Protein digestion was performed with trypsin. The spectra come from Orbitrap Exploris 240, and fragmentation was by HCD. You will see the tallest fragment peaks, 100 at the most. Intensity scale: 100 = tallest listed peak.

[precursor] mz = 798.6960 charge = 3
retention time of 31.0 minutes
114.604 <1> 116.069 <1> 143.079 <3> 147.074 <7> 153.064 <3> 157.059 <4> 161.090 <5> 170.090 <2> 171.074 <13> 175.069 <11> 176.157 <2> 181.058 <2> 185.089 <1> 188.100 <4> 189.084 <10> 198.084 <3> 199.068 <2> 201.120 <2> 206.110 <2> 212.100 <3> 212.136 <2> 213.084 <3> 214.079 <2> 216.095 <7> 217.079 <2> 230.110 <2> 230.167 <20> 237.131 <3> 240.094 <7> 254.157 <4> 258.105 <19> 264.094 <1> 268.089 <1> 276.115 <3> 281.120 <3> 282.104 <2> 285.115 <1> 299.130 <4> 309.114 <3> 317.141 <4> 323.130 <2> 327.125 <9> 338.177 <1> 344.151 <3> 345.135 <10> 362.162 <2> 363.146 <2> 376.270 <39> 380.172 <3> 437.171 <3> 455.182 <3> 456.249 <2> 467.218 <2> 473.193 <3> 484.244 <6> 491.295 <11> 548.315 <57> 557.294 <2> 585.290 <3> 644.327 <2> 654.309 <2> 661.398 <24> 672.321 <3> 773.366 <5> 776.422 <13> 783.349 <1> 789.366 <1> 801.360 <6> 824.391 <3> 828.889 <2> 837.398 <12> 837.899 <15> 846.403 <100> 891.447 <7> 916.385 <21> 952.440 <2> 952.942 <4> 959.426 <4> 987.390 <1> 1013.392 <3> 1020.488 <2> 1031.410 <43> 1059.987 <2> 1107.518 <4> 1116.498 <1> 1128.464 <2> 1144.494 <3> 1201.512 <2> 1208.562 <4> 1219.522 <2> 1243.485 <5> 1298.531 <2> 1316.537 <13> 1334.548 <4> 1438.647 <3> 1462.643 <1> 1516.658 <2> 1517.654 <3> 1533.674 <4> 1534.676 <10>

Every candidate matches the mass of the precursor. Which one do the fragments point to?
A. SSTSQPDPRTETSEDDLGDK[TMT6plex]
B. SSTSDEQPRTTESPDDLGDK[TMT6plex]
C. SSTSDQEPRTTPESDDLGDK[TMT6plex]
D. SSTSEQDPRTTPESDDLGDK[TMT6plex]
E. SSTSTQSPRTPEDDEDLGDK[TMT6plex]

It is A, SSTSQPDPRTETSEDDLGDK[TMT6plex].

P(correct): 99%
Peak annotations:
- 846.403: y_13 2+
- 548.315: y_3
- 376.270: y_1
- 661.398: y_4
- 230.167: intact tag
- 258.105: b_3-H2O
- 837.899: y_13-NH3 2+
- 171.074: internal ST-H2O
- 776.422: y_5
- 837.398: y_13-H2O 2+
- 175.069: b_2
- 491.295: y_2
- 189.084: internal ST
- 345.135: b_4-H2O
- 216.095: internal SQ
- 147.074: a_2
- 891.447: y_6
- 484.244: internal PRTE
- 161.090: internal ST-CO
- 1208.562: y_9
- 299.130: internal TSQ-H2O
- 188.100: internal SQ-CO
- 254.157: internal PR
- 157.059: b_2-H2O
- 952.942: y_15 2+ isotope
- 317.141: internal TSQ
- 1107.518: y_8
- 213.084: internal PD
- 1438.647: y_11
- 672.321: internal PRTETS
- 276.115: b_3
- 585.290: internal PRTET
- 473.193: b_5-H2O
- 198.084: internal SQ-H2O
- 217.079: internal SE
- 1020.488: y_7
- 199.068: internal SE-H2O
- 363.146: b_4
- 952.440: y_15 2+
- 1059.987: y_17 2+
- 185.089: internal PD-CO
- 789.366: y_12-NH3 2+